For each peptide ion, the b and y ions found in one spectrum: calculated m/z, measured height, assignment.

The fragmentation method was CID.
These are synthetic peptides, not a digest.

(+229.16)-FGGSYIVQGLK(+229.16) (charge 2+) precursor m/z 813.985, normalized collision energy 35
productMz: 376.276; y: 58.0; assignment: y1+ / productMz: 377.239; y: 20.0; assignment: b1+ / productMz: 434.260; y: 13.0; assignment: b2+ /
productMz: 489.360; y: 16.0; assignment: y2+ / productMz: 491.282; y: 11.0; assignment: b3+ / productMz: 546.381; y: 72.0; assignment: y3+ /
productMz: 578.314; y: 27.0; assignment: b4+ / productMz: 674.440; y: 62.0; assignment: y4+ / productMz: 741.377; y: 75.0; assignment: b5+ /
productMz: 773.508; y: 100.0; assignment: y5+ / productMz: 854.461; y: 89.0; assignment: b6+ / productMz: 886.592; y: 33.0; assignment: y6+ /
productMz: 953.529; y: 82.0; assignment: b7+ / productMz: 1049.656; y: 30.0; assignment: y7+ / productMz: 1081.588; y: 62.0; assignment: b8+ /
productMz: 1136.688; y: 14.0; assignment: y8+ / productMz: 1138.609; y: 31.0; assignment: b9+ / productMz: 1193.709; y: 19.0; assignment: y9+ /
productMz: 1250.731; y: 60.0; assignment: y10+ / productMz: 1251.693; y: 46.0; assignment: b10+

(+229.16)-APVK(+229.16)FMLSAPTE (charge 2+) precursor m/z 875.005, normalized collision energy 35
productMz: 301.207; y: 6.0; assignment: b1+ / productMz: 346.161; y: 11.0; assignment: y3+ / productMz: 417.198; y: 2.0; assignment: y4+ /
productMz: 497.328; y: 1.0; assignment: b3+ / productMz: 566.851; y: 25.0; assignment: b6++ / productMz: 623.393; y: 39.0; assignment: b7++ /
productMz: 666.909; y: 69.0; assignment: b8++ / productMz: 702.428; y: 100.0; assignment: b9++ / productMz: 724.905; y: 3.0; assignment: y11++ /
productMz: 750.954; y: 6.0; assignment: b10++ / productMz: 801.478; y: 25.0; assignment: b11++ / productMz: 854.586; y: 4.0; assignment: b4+ /
productMz: 1001.655; y: 4.0; assignment: b5+ / productMz: 1132.695; y: 7.0; assignment: b6+ / productMz: 1245.779; y: 9.0; assignment: b7+ /
productMz: 1252.681; y: 2.0; assignment: y9+ / productMz: 1332.811; y: 8.0; assignment: b8+ / productMz: 1403.849; y: 20.0; assignment: b9+ /
productMz: 1448.802; y: 11.0; assignment: y11+

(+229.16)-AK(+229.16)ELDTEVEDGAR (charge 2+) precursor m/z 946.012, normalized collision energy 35
productMz: 301.207; y: 2.0; assignment: b1+ / productMz: 303.178; y: 33.0; assignment: y3+ / productMz: 418.204; y: 9.0; assignment: y4+ /
productMz: 547.247; y: 2.0; assignment: y5+ / productMz: 558.837; y: 1.0; assignment: b6++ / productMz: 623.358; y: 10.0; assignment: b7++ /
productMz: 646.315; y: 18.0; assignment: y6+ / productMz: 658.465; y: 9.0; assignment: b2+ / productMz: 672.892; y: 7.0; assignment: b8++ /
productMz: 737.414; y: 6.0; assignment: b9++ / productMz: 775.358; y: 2.0; assignment: y7+ / productMz: 787.508; y: 17.0; assignment: b3+ /
productMz: 794.927; y: 18.0; assignment: b10++ / productMz: 795.912; y: 9.0; assignment: y12++ / productMz: 823.438; y: 10.0; assignment: b11++ /
productMz: 858.956; y: 17.0; assignment: b12++ / productMz: 876.406; y: 86.0; assignment: y8+ / productMz: 900.592; y: 9.0; assignment: b4+ /
productMz: 991.433; y: 5.0; assignment: y9+ / productMz: 1015.619; y: 100.0; assignment: b5+ / productMz: 1104.517; y: 13.0; assignment: y10+ /
productMz: 1116.667; y: 4.0; assignment: b6+ / productMz: 1233.559; y: 7.0; assignment: y11+ / productMz: 1245.709; y: 17.0; assignment: b7+ /
productMz: 1344.777; y: 5.0; assignment: b8+ / productMz: 1473.820; y: 12.0; assignment: b9+ / productMz: 1588.847; y: 58.0; assignment: b10+ /
productMz: 1590.817; y: 6.0; assignment: y12+ / productMz: 1645.869; y: 1.0; assignment: b11+ / productMz: 1716.906; y: 7.0; assignment: b12+

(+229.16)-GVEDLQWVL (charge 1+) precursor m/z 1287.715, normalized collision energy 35
productMz: 386.260; y: 1.0; assignment: b2+ / productMz: 515.303; y: 5.0; assignment: b3+ / productMz: 630.330; y: 34.0; assignment: b4+ /
productMz: 743.414; y: 14.0; assignment: b5+ / productMz: 871.472; y: 51.0; assignment: b6+ / productMz: 1057.552; y: 73.0; assignment: b7+ /
productMz: 1156.620; y: 100.0; assignment: b8+

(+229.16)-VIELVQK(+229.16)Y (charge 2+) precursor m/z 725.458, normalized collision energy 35
productMz: 329.239; y: 62.0; assignment: b1+ / productMz: 442.323; y: 38.0; assignment: b2+ / productMz: 504.800; y: 1.0; assignment: y6++ /
productMz: 539.339; y: 42.0; assignment: y2+ / productMz: 571.365; y: 83.0; assignment: b3+ / productMz: 634.921; y: 100.0; assignment: b7++ /
productMz: 667.398; y: 68.0; assignment: y3+ / productMz: 684.449; y: 63.0; assignment: b4+ / productMz: 766.466; y: 54.0; assignment: y4+ /
productMz: 783.518; y: 51.0; assignment: b5+ / productMz: 879.550; y: 68.0; assignment: y5+ / productMz: 911.576; y: 30.0; assignment: b6+ /
productMz: 1008.593; y: 63.0; assignment: y6+ / productMz: 1121.677; y: 93.0; assignment: y7+

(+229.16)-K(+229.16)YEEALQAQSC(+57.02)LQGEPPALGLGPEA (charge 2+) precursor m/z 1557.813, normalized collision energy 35
productMz: 543.277; y: 2.0; assignment: y6+ / productMz: 587.428; y: 4.0; assignment: b1+ / productMz: 656.361; y: 3.0; assignment: y7+ /
productMz: 750.491; y: 2.0; assignment: b2+ / productMz: 824.451; y: 3.0; assignment: y9+ / productMz: 879.534; y: 6.0; assignment: b3+ /
productMz: 921.504; y: 100.0; assignment: y10+ / productMz: 940.503; y: 3.0; assignment: b12++ / productMz: 1004.532; y: 11.0; assignment: b13++ /
productMz: 1008.577; y: 10.0; assignment: b4+ / productMz: 1033.043; y: 5.0; assignment: b14++ / productMz: 1050.547; y: 1.0; assignment: y11+ /
productMz: 1079.614; y: 11.0; assignment: b5+ / productMz: 1097.564; y: 36.0; assignment: b15++ / productMz: 1107.568; y: 7.0; assignment: y12+ /
productMz: 1146.091; y: 8.0; assignment: b16++ / productMz: 1192.698; y: 15.0; assignment: b6+ / productMz: 1194.617; y: 2.0; assignment: b17++ /
productMz: 1230.136; y: 12.0; assignment: b18++ / productMz: 1235.627; y: 2.0; assignment: y13+ / productMz: 1286.678; y: 19.0; assignment: b19++ /
productMz: 1315.188; y: 15.0; assignment: b20++ / productMz: 1320.756; y: 24.0; assignment: b7+ / productMz: 1348.711; y: 2.0; assignment: y14+ /
productMz: 1371.730; y: 21.0; assignment: b21++ / productMz: 1391.793; y: 17.0; assignment: b8+ / productMz: 1400.241; y: 12.0; assignment: b22++ /
productMz: 1508.741; y: 1.0; assignment: y15+ / productMz: 1513.289; y: 8.0; assignment: b24++ / productMz: 1519.852; y: 20.0; assignment: b9+ /
productMz: 1606.884; y: 6.0; assignment: b10+ / productMz: 1766.915; y: 5.0; assignment: b11+ / productMz: 1794.869; y: 1.0; assignment: y18+ /
productMz: 1879.999; y: 13.0; assignment: b12+

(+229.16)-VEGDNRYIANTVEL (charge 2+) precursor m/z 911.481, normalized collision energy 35
productMz: 329.239; y: 5.0; assignment: b1+ / productMz: 458.281; y: 12.0; assignment: b2+ / productMz: 515.303; y: 3.0; assignment: b3+ /
productMz: 532.272; y: 5.0; assignment: b7++ / productMz: 588.814; y: 5.0; assignment: b8++ / productMz: 624.333; y: 6.0; assignment: b9++ /
productMz: 630.330; y: 78.0; assignment: b4+ / productMz: 681.354; y: 19.0; assignment: b10++ / productMz: 731.878; y: 38.0; assignment: b11++ /
productMz: 744.373; y: 3.0; assignment: b5+ / productMz: 759.425; y: 17.0; assignment: y7+ / productMz: 781.412; y: 52.0; assignment: b12++ /
productMz: 845.934; y: 100.0; assignment: b13++ / productMz: 900.474; y: 2.0; assignment: b6+ / productMz: 1063.537; y: 3.0; assignment: b7+ /
productMz: 1078.589; y: 3.0; assignment: y9+ / productMz: 1176.621; y: 10.0; assignment: b8+ / productMz: 1192.632; y: 83.0; assignment: y10+ /
productMz: 1247.658; y: 6.0; assignment: b9+ / productMz: 1307.659; y: 2.0; assignment: y11+ / productMz: 1361.701; y: 4.0; assignment: b10+ /
productMz: 1364.680; y: 12.0; assignment: y12+ / productMz: 1462.749; y: 2.0; assignment: b11+ / productMz: 1493.723; y: 11.0; assignment: y13+ /
productMz: 1561.817; y: 2.0; assignment: b12+